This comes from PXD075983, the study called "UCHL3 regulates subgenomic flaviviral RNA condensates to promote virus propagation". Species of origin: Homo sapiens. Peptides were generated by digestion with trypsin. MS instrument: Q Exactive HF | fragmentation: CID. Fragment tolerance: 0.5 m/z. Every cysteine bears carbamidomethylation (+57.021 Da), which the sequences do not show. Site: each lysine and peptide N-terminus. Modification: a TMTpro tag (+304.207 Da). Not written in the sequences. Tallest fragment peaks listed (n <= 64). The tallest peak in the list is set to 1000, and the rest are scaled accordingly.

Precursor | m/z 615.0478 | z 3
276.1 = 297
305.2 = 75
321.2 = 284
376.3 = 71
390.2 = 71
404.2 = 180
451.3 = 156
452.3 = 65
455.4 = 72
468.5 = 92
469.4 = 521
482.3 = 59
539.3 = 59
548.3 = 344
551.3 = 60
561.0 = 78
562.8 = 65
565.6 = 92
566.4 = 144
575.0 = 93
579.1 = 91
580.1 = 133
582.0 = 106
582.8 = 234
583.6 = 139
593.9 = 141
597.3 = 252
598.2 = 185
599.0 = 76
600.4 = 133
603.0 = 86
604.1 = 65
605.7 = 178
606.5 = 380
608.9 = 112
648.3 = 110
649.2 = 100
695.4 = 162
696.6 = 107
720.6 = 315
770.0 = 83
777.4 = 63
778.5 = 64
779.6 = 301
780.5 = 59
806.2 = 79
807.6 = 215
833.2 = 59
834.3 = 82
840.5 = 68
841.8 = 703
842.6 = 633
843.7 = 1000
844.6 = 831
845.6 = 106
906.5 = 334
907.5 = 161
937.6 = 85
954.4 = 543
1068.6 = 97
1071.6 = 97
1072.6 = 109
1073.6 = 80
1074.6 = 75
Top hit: VTKPCTPK (confidence 0.90)
PTMs: only the fixed ones; Bond coverage: 4 of 7; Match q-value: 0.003; From protein: Midkine (MDK, P21741); Organism: Homo sapiens; Residues whose order the peaks leave open: T2-K3, P4-T6
Fragment matches: 376.3 = a1, 404.2 = b1, 451.3 = y1, 452.3 = y1 13C, 469.4 = b3^2, 548.3 = y2, 648.3 = b6^2, 720.6 = y7^2, 906.5 = y5, 907.5 = y5 13C, 937.6 = b3